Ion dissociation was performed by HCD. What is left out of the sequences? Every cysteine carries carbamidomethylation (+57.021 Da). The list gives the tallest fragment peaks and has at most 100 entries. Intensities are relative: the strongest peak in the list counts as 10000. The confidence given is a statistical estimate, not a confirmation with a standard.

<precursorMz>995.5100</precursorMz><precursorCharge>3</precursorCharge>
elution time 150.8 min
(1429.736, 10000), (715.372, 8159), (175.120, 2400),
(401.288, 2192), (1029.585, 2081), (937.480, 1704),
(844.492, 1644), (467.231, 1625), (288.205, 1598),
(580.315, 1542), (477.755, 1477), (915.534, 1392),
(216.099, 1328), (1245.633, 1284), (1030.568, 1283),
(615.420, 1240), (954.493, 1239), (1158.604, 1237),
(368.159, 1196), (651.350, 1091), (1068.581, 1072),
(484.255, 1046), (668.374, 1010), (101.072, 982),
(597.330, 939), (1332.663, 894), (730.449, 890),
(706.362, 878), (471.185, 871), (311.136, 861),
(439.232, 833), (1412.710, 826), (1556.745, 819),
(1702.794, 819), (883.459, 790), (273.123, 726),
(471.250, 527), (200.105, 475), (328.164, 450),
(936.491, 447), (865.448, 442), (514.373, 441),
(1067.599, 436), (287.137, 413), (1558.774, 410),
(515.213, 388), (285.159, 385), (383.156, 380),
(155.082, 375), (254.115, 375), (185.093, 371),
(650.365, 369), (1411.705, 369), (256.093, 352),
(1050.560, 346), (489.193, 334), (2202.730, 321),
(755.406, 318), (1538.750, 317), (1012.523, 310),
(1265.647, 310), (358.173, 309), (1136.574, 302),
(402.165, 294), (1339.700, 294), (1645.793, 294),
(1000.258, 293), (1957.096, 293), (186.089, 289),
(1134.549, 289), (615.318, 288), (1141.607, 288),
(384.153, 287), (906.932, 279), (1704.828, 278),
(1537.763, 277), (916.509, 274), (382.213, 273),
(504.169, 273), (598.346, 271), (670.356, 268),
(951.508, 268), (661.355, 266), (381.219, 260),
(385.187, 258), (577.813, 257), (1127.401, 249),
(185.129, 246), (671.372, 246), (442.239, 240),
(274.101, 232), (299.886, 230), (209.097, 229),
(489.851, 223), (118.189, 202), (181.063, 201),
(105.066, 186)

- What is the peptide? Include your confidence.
  1. QAQGVLASQALSQGSEPSSENANDTIILR - 0.99

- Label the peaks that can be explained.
  - 175.120: y1
- 288.205: y2
- 401.288: y3
- 514.373: y4
- 615.420: y5
- 730.449: y6
- 844.492: y7
- 915.534: y8
- 1029.585: y9
- 1158.604: y10
- 1245.633: y11
- 1332.663: y12
- 1429.736: y13
- 715.372: y13++
- 1558.774: y14
- 1645.793: y15
- 1702.794: y16
- 200.105: b2
- 328.164: b3
- 385.187: b4
- 484.255: b5
- 597.330: b6
- 668.374: b7
- 755.406: b8
- 883.459: b9
- 954.493: b10
- 1067.599: b11
- 1339.700: b14
- 1012.523: y9-NH3
- 1141.607: y10-NH3
- 1411.705: y13-H2O
- 1412.710: y13-NH3
- 706.362: y13-H2O++
- 906.932: y17-H2O++
- 311.136: b3-NH3
- 368.159: b4-NH3
- 467.231: b5-NH3
- 580.315: b6-NH3
- 650.365: b7-H2O
- 651.350: b7-NH3
- 865.448: b9-H2O
- 936.491: b10-H2O
- 937.480: b10-NH3
- 1050.560: b11-NH3
- 1265.647: b13-NH3
- 1537.763: b16-H2O
- 1538.750: b16-NH3
- 101.072: a1
- 185.093: int(PS)
- 185.129: int(LA)
- 186.089: int(QG)
- 216.099: int(SQ)
- 273.123: int(SQG)
- 285.159: int(QGV)
- 287.137: int(ASQ)
- 358.173: int(ASQA)
- 402.165: int(QGSE)
- 515.213: int(PSSEN)

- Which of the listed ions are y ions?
  y1, y2, y3, y4, y5, y6, y7, y8, y9, y10, y11, y12, y13, y14, y15 and y16.

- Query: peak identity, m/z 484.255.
  m/z 484.255 is labelled b5, which refers to the first 5 residues (QAQGV), charge 1+.

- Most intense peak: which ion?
  It is y13 at m/z 1429.736: the last 13 residues (PSSENANDTIILR), charge 1+.

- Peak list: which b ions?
  b2, b3, b4, b5, b6, b7, b8, b9, b10, b11 and b14.